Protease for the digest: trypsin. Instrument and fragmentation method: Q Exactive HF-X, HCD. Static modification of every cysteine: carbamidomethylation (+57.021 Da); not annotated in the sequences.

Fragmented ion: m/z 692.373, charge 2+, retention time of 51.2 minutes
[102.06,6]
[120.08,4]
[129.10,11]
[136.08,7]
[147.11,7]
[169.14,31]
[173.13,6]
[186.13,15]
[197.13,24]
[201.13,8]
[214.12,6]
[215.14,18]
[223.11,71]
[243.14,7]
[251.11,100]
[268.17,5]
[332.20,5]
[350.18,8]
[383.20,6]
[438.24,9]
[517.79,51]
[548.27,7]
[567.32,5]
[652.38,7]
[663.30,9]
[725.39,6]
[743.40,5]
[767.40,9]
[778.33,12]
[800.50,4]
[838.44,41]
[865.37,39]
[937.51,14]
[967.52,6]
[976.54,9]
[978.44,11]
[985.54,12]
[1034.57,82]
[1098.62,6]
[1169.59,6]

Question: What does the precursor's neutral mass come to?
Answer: That works out to 1382.731 Da: (m/z − 1.00728) × 2.

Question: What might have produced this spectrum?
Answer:
#1 SYVPVADTISGFK (almost certain)

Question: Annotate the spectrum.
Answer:
251.11,b2
1034.57,y10
223.11,a2
517.79,y10^2
838.44,y8
169.14,int(VP-28)
197.13,int(VP)
215.14,int(TI)
937.51,y9
129.10,y1-18
767.40,y7
438.24,y4
350.18,b3
201.13,int(IS)
652.38,y6
147.11,y1
136.08,immonium Y
383.20,int(PVAD)
173.13,int(IS-28)
268.17,int(PVA)
567.32,y11^2
120.08,immonium F

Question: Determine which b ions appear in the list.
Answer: b2 and b3.

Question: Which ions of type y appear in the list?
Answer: y1, y4, y6, y7, y8, y9, y10 and y11.

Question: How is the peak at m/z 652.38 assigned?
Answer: The peak at m/z 652.38 is y6: the last 6 residues (TISGFK), charge 1+.

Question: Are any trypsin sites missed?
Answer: None present.